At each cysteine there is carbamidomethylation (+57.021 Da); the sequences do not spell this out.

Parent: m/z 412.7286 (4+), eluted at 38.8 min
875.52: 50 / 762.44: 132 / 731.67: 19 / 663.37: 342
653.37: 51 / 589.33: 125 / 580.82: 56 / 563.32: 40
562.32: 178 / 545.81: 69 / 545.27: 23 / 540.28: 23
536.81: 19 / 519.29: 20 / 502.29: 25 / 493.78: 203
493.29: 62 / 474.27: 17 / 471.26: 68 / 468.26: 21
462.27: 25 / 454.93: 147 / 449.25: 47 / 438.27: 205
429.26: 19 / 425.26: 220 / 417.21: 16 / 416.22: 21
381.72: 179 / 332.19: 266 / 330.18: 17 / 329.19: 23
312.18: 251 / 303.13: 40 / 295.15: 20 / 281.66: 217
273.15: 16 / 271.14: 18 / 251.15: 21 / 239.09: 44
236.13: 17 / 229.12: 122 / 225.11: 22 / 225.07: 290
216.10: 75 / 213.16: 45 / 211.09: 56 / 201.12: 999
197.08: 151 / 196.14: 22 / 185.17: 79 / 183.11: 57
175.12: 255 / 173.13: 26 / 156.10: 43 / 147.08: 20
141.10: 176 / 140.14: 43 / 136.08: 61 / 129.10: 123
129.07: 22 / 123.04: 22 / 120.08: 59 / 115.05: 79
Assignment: DLK(+114.04)SSQLVTHLHR
Conf.: high, 99%
Next best: -
Modified residues: a diglycine remnant of ubiquitin on K3; Molecular formula: C70H118N24O22; Theoretical neutral mass: 1646.8853 Da; Intensity explained: 71%; Bonds covered: 11 of 12; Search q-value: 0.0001; Protein match: Class E basic helix-loop-helix protein 40 (Bhlhe40, O35185); Residues: 165-177; Protein's organism: Mus musculus; Precursor neutral mass: 1646.885 Da; Residues whose order the peaks leave open: D1-L2
Annotated peaks: y(1)+ +R 175.12, y(2)+ +H 312.18, y(3)+ +L 425.26, y(4)+ +H 562.32, y(4)++ 281.66, y(5)+ +T 663.37, y(5)++ 332.19, y(6)+ +V 762.44, y(6)++ 381.72, y(7)+ +L 875.52, y(7)++ 438.27, y(8)++ +Q 502.29, y(9)++ +S 545.81, y(10)++ +S 589.33, b(2)+ +DL 229.12, b(3)+ +K(+114.04) 471.26, b(3)++ 236.13, y(2)-NH3+ 295.15, y(7)-H2O++ 429.26, y(8)-H2O++ 493.29, y(8)-NH3++ 493.78, y(9)-H2O++ 536.81, y(10)-NH3++ 580.82, a(2)+ 201.12, int. LV-CO 185.17, int. LV 213.16, int. SQ 216.10, int. HL 251.15, int. SSQ 303.13, int. K(+114.04)S 330.18, int. SSQL 416.22, int. K(+114.04)SS 417.21, int. K(+114.04)SSQ 545.27

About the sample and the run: Species of origin: Mus musculus. Recorded for this sample: material: macrophages; treatment: interleukin-4; extract: K-ε-GG ubiquitin remnant peptide enrichment. The proteins underwent trypsin digestion. Mass spectrometer: Q Exactive. Fragmentation method: HCD.